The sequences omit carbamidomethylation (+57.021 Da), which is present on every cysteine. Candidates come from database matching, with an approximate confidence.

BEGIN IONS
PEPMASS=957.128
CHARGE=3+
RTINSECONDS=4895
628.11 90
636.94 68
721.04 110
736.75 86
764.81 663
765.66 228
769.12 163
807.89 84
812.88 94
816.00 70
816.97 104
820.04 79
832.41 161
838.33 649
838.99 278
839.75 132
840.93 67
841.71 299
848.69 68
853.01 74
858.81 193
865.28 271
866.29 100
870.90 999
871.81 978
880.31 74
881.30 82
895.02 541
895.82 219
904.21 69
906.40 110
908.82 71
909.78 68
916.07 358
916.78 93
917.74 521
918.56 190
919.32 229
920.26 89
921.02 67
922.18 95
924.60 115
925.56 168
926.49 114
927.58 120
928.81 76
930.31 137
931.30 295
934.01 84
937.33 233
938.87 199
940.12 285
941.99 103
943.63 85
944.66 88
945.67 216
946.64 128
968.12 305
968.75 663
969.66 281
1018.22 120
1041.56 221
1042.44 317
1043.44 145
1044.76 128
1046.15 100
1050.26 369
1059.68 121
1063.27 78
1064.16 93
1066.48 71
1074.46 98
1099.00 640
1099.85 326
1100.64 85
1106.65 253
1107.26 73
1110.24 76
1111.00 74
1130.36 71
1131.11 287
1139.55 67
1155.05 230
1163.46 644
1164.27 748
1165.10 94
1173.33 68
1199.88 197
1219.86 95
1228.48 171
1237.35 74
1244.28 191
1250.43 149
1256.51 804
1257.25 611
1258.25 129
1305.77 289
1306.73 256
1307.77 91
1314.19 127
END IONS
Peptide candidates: {"EEVGEENFFLFGAQAEEIAGLREER": "99%"}
Backbone bonds with an ion: 9 of 24
Peaks accounted for:
636.94,y11 2+
764.81,y14 2+
838.33,y15 2+ or y22 3+
895.02,y16 2+
943.63,y8
968.75,y17 2+
1042.44,y18 2+
1099.00,y19 2+
1163.46,y20 2+
1256.51,y22 2+

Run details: Protease used: trypsin. The peptide ions were fragmented by CID. MS2 resolution: low (0.5 m/z tolerance).